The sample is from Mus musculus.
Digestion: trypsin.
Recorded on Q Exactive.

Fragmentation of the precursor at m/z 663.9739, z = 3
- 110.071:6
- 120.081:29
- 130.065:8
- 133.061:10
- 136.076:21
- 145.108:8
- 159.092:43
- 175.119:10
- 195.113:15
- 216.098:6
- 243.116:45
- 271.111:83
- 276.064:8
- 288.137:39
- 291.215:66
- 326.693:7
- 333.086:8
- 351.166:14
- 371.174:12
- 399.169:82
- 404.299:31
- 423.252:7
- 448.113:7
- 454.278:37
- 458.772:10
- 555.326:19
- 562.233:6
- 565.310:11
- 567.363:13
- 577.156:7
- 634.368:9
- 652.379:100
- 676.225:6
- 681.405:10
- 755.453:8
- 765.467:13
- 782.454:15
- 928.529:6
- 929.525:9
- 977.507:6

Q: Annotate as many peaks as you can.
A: 120.081 [imm(F)]; 136.076 [imm(Y)]; 145.108 [cleaved tag]; 159.092 [imm(W)]; 276.064 [b2]; 291.215 [y1]; 333.086 [b3]; 404.299 [y2]; 448.113 [b4]; 567.363 [y3]; 577.156 [b5]; 676.225 [b6]; 681.405 [y4]; 782.454 [y5]; 929.525 [y6]

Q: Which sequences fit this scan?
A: DC(cam)GDEVAQWFTNYLK(itraq4) - firm, 99%

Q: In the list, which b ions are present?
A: b2, b3, b4, b5 and b6.

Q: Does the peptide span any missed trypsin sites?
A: No.

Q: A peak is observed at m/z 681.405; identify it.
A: m/z 681.405 = y4; the last 4 residues (NYLK), charge 1+.

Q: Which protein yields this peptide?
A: Mitochondrial amidoxime reducing component 2 (Mtarc2, Q922Q1), residues 159 to 173.